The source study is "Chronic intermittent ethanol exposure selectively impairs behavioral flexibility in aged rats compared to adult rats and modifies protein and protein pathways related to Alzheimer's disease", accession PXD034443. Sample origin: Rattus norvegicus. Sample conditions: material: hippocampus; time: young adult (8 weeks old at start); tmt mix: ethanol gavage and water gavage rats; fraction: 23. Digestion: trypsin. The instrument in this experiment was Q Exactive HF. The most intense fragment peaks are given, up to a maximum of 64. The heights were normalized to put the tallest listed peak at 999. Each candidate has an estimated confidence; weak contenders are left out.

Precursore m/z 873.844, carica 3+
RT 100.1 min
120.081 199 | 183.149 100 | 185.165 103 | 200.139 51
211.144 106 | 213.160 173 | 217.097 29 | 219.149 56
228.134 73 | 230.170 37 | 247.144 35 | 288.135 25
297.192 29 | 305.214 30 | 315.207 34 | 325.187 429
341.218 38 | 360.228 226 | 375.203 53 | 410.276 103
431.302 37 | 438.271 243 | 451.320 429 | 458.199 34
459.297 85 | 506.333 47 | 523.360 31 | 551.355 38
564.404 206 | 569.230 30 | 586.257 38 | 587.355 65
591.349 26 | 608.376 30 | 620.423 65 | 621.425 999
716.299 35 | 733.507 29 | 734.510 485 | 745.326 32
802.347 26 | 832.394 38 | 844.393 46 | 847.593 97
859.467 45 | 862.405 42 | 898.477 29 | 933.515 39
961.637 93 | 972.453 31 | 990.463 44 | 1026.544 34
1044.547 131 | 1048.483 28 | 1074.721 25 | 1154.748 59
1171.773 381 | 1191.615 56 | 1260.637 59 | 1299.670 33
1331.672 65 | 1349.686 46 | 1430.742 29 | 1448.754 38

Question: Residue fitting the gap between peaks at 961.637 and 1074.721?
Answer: Delta = 113.084; match: leucine or isoleucine (L/I) (residue mass 113.084).

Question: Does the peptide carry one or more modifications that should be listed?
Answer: Yes, as follows: a TMTpro tag on K23.

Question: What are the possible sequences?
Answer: {"VIFVQGGGTGQFSAVPLNLIGLK(tmtpro)": "99%"}

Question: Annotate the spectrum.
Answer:
F immonium	120.081
PL-CO internal	183.149
a2	185.165
VQ-CO internal	200.139
PL internal	211.144
b2	213.160
FV-CO internal	219.149
VQ internal	228.134
FV internal	247.144
whole tag	305.214
PLN internal	325.187
LNL internal	341.218
b3	360.228
FVQ internal	375.203
a4	431.302
PLNL internal	438.271
y1	451.320
b4	459.297
PLNLI internal	551.355
y2	564.404
b5	587.355
PLNLIG internal	608.376
y3	621.425
y4	734.510
y5	847.593
b9	859.467
b10-H2O	898.477
y6	961.637
b11-H2O	1026.544
b11	1044.547
y7	1074.721
y8-NH3	1154.748
y8	1171.773
b12	1191.615
b13-H2O	1260.637
b14-H2O	1331.672
b14	1349.686
b15-H2O	1430.742
b15	1448.754